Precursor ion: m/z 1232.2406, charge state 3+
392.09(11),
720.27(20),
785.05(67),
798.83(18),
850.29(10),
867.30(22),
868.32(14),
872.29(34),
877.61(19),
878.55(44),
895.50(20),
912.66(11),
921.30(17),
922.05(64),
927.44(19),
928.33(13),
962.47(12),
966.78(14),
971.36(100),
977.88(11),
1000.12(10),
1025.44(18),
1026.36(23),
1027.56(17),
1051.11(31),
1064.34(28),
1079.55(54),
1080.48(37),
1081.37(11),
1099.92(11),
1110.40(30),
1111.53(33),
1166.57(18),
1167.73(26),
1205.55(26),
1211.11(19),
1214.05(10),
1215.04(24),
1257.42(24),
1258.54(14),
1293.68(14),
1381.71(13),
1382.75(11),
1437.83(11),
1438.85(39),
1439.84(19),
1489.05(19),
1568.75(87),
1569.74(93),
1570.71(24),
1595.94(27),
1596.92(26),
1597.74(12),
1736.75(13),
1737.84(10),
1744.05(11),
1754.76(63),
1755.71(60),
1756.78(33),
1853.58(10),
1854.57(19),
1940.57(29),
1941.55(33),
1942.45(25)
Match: [TMTpro]-SPASTFALSSQDVM[Oxidation]VVGEPTLM[Oxidation]GGEFGDEDER
Chance of being right: 90%
Runners-up: none in contention
Modified residues: a TMTpro tag on the N-terminus, oxidation on M14 and oxidation on M22; Theoretical neutral mass: 3693.6987 Da; Error: +0.3 ppm; Share of listed intensity explained: 53%; Backbone bonds with an ion: 14 of 31; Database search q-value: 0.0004; Organism: Mus musculus
What each peak is: 392.09 b1; 720.27 y6; 785.05 y14^2+; 850.29 y7-NH3; 867.30 y7; 868.32 y7 iso1; 877.61 y16^2+ or b6-H2O; 895.50 b6; 927.44 y17^2+; 971.36 b16^2+; 1064.34 b18^2+; 1079.55 b8; 1080.48 b8 iso1; 1099.92 y20^2+; 1110.40 y10; 1166.57 b9; 1257.42 y11; 1258.54 y11 iso1; 1381.71 b11; 1382.75 b11 iso1; 1568.75 y14; 1569.74 y14 iso1; 1595.94 b13; 1596.92 b13 iso1; 1754.76 y16; 1755.71 y16 iso1; 1853.58 y17

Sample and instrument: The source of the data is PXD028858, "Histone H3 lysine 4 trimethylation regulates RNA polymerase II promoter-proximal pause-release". The sample was taken from Mus musculus. The study asks how acute loss of H3K4me3, induced by auxin-triggered degradation of the SET1/COMPASS subunit DPY30 in mouse embryonic stem cells, affects RNA polymerase II transcription. In this dataset the RNA polymerase II interactome is compared between DMSO-treated (0 h) and auxin-treated (8 h) DPY30-mAID cells, using RNA polymerase II and IgG immunoprecipitations quantified together by TMTpro multiplexing. Protein cleavage by trypsin. Instrument: Orbitrap Fusion Lumos (fragmentation by CID). Fragments were measured at unit resolution, so match them within 0.5 m/z.